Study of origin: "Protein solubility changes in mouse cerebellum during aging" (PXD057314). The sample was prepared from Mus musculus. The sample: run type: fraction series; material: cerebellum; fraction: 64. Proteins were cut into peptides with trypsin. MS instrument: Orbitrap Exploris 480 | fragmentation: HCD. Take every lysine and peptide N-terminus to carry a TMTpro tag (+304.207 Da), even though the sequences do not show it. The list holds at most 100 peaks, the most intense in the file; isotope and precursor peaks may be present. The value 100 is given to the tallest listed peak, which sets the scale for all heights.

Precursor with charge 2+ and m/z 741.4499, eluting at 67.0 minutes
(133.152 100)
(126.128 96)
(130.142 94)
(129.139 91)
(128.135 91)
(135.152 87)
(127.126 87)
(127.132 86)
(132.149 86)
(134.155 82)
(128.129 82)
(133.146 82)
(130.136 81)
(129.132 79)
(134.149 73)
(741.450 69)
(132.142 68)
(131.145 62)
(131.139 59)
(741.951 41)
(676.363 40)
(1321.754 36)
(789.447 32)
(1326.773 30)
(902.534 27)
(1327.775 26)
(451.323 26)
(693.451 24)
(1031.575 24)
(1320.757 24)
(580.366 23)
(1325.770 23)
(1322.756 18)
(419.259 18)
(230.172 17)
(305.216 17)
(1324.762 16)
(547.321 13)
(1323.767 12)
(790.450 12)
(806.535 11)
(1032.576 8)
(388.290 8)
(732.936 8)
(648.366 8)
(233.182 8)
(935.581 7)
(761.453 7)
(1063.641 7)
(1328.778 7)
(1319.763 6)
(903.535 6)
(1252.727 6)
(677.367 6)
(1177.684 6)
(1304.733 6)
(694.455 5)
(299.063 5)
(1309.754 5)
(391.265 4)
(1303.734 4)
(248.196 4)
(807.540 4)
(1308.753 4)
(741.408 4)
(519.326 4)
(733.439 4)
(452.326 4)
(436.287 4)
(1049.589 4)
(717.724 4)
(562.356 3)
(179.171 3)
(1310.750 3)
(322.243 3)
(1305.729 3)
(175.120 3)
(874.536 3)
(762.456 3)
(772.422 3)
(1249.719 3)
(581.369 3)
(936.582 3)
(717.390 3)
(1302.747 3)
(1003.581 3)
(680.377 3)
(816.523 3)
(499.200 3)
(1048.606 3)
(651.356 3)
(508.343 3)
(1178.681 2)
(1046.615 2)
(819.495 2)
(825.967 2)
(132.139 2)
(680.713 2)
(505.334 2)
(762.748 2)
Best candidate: NQELLEK
Assignment confidence: 99%
Intensity explained: 85%
Bond coverage: 6 of 6
Precursor neutral mass: 1480.885 Da
Fragment ions: 451.323 [y(1)] | 580.366 [y(2)] | 693.451 [y(3)] | 806.535 [y(4)] | 935.581 [y(5)] | 1063.641 [y(6)] | 419.259 [b(1)] | 547.321 [b(2)] | 676.363 [b(3)] | 789.447 [b(4)] | 902.534 [b(5)] | 1031.575 [b(6)] | 562.356 [y(2)-H2O] | 1046.615 [y(6)-NH3] | 772.422 [b(4)-NH3] | 391.265 [a(1)] | 519.326 [a(2)] | 648.366 [a(3)] | 761.453 [a(4)] | 874.536 [a(5)] | 1003.581 [a(6)] | 732.936 [p-NH3++] | 741.450 [p++] | 305.216 [intact tag] | 126.128 [reporter] | 127.126 [reporter] | 127.132 [reporter] | 128.129 [reporter] | 128.135 [reporter] | 129.132 [reporter] | 129.139 [reporter] | 130.136 [reporter] | 130.142 [reporter] | 131.139 [reporter] | 131.145 [reporter] | 132.139 [reporter] | 132.142 [reporter] | 132.149 [reporter] | 133.146 [reporter] | 133.152 [reporter] | 134.149 [reporter] | 134.155 [reporter] | 135.152 [reporter] | 452.326 [y(1) M+1] | 581.369 [y(2) M+1] | 677.367 [b(3) M+1] | 694.455 [y(3) M+1] | 733.439 [p-NH3++ M+1] | 741.951 [p++ M+1] | 762.456 [a(4) M+1] | 790.450 [b(4) M+1] | 807.540 [y(4) M+1] | 903.535 [b(5) M+1] | 936.582 [y(5) M+1] | 1032.576 [b(6) M+1]